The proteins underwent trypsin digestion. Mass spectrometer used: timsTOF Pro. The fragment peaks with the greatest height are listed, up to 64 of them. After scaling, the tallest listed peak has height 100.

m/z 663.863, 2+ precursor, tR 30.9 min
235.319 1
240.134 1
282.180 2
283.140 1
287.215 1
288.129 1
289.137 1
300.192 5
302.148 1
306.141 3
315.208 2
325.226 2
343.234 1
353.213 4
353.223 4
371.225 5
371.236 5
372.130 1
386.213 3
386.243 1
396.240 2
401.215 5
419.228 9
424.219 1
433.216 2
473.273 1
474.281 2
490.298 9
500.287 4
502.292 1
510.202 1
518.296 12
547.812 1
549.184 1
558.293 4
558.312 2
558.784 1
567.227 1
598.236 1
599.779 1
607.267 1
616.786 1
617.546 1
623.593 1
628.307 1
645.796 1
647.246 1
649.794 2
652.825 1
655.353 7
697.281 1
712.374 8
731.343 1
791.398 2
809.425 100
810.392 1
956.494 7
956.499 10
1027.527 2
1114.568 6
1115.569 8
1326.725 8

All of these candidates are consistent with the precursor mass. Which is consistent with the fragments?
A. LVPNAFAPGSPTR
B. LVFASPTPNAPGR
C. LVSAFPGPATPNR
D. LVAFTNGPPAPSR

C = LVSAFPGPATPNR.

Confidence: high, 99%
Peak assignments: 386.213 y3 | 558.293 y5 | 655.353 y6 | 712.374 y7 | 809.425 y8 | 956.494 y9 | 1027.527 y10 | 1114.568 y11 | 300.192 b3 | 371.225 b4 | 518.296 b5 | 282.180 b3-H2O | 353.223 b4-H2O | 500.287 b5-H2O | 343.234 a4 | 302.148 int FPG | 424.219 int PGPAT | 1115.569 y11 13C